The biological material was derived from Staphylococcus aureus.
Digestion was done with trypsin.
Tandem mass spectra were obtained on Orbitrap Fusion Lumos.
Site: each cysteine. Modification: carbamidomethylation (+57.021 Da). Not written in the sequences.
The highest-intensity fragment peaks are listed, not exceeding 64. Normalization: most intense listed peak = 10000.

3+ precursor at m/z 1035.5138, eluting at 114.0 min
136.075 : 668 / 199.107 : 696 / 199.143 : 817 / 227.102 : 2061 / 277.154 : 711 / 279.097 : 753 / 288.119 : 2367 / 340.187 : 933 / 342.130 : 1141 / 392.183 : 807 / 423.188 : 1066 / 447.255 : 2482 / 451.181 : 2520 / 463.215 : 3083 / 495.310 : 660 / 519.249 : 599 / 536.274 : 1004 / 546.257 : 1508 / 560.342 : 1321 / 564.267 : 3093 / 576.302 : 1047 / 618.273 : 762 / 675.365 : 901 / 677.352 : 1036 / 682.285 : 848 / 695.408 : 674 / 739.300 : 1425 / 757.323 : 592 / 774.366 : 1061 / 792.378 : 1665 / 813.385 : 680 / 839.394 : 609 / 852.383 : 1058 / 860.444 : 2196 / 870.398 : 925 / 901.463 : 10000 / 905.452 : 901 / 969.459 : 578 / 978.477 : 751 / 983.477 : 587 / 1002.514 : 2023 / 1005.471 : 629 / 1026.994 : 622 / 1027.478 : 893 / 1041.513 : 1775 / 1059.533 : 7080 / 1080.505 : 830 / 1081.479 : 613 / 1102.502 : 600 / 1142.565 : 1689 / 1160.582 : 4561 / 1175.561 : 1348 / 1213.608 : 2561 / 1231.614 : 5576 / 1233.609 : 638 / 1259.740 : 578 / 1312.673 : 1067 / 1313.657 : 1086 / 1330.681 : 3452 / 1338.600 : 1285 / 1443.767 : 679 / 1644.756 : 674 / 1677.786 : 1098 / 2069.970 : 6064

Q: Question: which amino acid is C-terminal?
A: Lysine (K).

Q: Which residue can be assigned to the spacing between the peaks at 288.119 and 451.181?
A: Gap of 163.062 observed, consistent with residue mass 163.063 for tyrosine (Y).

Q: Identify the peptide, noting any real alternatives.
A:
  TADYIIDLGPEGGSGGGTIVATGTPEDIAQTK - 0.99

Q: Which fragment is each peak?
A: 136.075: imm(Y); 199.107: internal TP; 227.102: internal PE; 277.154: internal YI; 279.097: internal DY; 288.119: b3; 342.130: internal PED; 392.183: internal DYI; 423.188: a4; 447.255: y4; 451.181: b4; 463.215: internal ADYI; 536.274: a5; 546.257: b5-18; 560.342: y5; 564.267: b5; 675.365: y6; 677.352: b6; 774.366: b7-18; 792.378: b7; 901.463: y8; 905.452: b8; 1002.514: y9; 1059.533: b10; 1142.565: y11-18; 1160.582: y11; 1213.608: y12-18; 1231.614: y12; 1312.673: y13-18; 1313.657: y13-17; 1330.681: y13; 1443.767: y14

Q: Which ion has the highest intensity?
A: It is y8 at m/z 901.463: the last 8 residues (PEDIAQTK), charge 1+.

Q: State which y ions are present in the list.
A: y4, y5, y6, y8, y9, y11, y12, y13 and y14.